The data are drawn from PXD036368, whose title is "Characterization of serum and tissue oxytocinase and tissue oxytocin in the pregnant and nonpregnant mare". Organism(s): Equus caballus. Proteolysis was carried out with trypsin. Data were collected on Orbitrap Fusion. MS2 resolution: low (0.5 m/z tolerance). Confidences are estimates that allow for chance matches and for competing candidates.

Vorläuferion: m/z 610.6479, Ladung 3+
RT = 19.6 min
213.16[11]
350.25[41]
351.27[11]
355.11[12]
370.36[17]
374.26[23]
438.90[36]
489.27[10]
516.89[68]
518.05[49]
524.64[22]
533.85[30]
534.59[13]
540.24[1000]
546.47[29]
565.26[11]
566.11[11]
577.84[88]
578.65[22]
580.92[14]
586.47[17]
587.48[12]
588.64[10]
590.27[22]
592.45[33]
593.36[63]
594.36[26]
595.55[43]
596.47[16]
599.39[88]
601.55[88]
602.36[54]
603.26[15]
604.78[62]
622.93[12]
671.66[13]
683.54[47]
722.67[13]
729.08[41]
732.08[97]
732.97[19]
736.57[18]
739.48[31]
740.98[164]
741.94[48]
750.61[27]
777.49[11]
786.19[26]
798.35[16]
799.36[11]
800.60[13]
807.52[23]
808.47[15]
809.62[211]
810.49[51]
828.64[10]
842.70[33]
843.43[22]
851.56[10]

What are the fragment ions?
- b3, 350.25
- b3 13C, 351.27
- y3, 374.26
- y7++, 438.90
- y9++, 516.89
- y14+++, 540.24
- b10++, 546.47
- y15+++, 577.84
- y12++, 683.54
- b13++, 729.08
- y13-H2O++, 732.08
- y6, 739.48
- y13++, 740.98
- b14++, 786.19
- y14++, 809.62
- b15++, 842.70

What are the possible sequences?
VLHS(+27.99)FGEGVHHLDNLK
Confidence: 90%
Runners-up: none

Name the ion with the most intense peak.
Assignment for m/z 540.24: y14+++, i.e. the last 14 residues (HSFGEGVHHLDNLK), charge 3+.

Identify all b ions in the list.
b3, b10, b13, b14 and b15.

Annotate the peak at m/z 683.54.
The ion y12++ accounts for m/z 683.54: the last 12 residues (FGEGVHHLDNLK), charge 2+.

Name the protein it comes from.
Hemoglobin subunit beta (HBB, P02062), residues 67 to 82; it is shared, with other genes numbering 1.